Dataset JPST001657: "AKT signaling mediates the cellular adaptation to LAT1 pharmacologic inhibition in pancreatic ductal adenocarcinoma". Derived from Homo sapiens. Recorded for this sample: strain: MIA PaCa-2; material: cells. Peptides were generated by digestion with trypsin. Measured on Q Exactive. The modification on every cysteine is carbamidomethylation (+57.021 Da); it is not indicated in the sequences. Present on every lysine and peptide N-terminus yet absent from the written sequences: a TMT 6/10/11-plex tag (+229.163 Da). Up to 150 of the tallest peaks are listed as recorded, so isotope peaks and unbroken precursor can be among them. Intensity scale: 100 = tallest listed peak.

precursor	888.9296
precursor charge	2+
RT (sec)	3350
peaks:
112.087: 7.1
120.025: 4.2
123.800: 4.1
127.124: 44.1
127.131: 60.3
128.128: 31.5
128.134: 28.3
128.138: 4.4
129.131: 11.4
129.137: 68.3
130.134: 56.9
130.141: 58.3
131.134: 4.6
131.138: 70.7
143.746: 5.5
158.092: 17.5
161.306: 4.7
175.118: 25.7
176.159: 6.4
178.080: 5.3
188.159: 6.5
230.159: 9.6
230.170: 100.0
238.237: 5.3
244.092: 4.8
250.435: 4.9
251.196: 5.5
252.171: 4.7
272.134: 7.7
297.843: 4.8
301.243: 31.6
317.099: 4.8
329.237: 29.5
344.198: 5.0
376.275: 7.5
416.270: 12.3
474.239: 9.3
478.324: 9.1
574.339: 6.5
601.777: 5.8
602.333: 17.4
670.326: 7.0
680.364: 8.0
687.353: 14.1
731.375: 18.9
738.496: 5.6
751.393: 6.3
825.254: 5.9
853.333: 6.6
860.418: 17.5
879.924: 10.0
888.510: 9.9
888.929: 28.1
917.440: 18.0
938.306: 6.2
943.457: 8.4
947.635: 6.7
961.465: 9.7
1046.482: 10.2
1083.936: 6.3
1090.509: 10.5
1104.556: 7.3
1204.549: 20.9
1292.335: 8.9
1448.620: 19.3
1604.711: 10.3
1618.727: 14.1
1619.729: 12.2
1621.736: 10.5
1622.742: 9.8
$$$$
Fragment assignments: 112.087 immonium R-NH3, 127.124 reporter, 127.131 reporter, 128.128 reporter, 128.134 reporter, 128.138 reporter, 129.131 reporter, 129.137 reporter, 130.134 reporter, 130.141 reporter, 131.134 reporter, 131.138 reporter, 158.092 y_1-NH3, 175.118 y_1, 230.170 whole tag, 244.092 int. EN, 272.134 y_2-NH3, 301.243 a_1, 329.237 b_1, 416.270 b_2, 474.239 y_5, 574.339 a_4, 602.333 b_4, 670.326 y_7-NH3, 687.353 y_7, 731.375 b_5, 860.418 b_6, 879.924 precursor-H2O^2+, 888.929 precursor^2+, 917.440 y_9, 943.457 b_7-H2O, 961.465 b_7, 1046.482 y_10, 1090.509 b_8, 1204.549 b_9, 1448.620 y_14
What it could be:
* VSGEEETENVGGANR | secure
Chemical formula: C68[13C]4H118N21[15N]O30; Theoretical neutral mass: 1775.8489 Da; Mass error: -2.4 ppm; Intensity explained: 79%; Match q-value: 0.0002; From protein: BLOC-1-related complex subunit 6 (BORCS6, Q96GS4); Residues: 42-56; Organism: Homo sapiens; Residues the ladder does not order: G3-E4, G11-N14